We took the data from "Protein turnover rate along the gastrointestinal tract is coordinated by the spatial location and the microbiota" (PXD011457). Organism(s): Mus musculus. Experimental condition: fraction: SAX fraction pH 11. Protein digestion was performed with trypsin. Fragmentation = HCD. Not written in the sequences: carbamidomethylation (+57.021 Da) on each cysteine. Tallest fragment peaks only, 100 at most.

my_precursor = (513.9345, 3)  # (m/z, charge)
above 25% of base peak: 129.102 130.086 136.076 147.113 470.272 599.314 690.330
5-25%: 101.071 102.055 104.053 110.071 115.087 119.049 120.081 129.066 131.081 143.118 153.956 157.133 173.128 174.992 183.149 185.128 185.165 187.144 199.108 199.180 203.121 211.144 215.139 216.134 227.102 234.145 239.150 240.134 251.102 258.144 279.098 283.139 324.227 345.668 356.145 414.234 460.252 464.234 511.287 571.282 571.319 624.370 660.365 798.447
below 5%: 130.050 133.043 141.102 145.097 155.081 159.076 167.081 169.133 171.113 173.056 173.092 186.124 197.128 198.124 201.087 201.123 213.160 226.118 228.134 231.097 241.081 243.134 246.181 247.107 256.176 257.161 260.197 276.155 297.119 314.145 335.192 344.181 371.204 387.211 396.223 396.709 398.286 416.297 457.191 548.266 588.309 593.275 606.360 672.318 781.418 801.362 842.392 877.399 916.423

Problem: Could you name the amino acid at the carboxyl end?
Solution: That is lysine (K).

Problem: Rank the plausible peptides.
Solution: DGKPLLPEPEETSK
ID confidence: very strong

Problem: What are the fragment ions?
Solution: 129.102 [y1-H2O], 147.113 [y1], 690.330 [y6], 130.086 [y1-NH3], 624.370 [b6], 216.134 [y2-H2O], 102.055 [E immonium], 511.287 [b5], 345.668 [y6++], 234.145 [y2], 464.234 [y4], 283.139 [b3-H2O], 335.192 [y3], 916.423 [y8], 593.275 [y5], 173.056 [b2], 672.318 [y6-H2O], 606.360 [b6-H2O], 801.362 [y7-H2O]

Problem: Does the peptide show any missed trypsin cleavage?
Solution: Count: 0.

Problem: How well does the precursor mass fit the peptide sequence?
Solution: A theoretical m/z of 513.9349 puts the error at -0.7 ppm.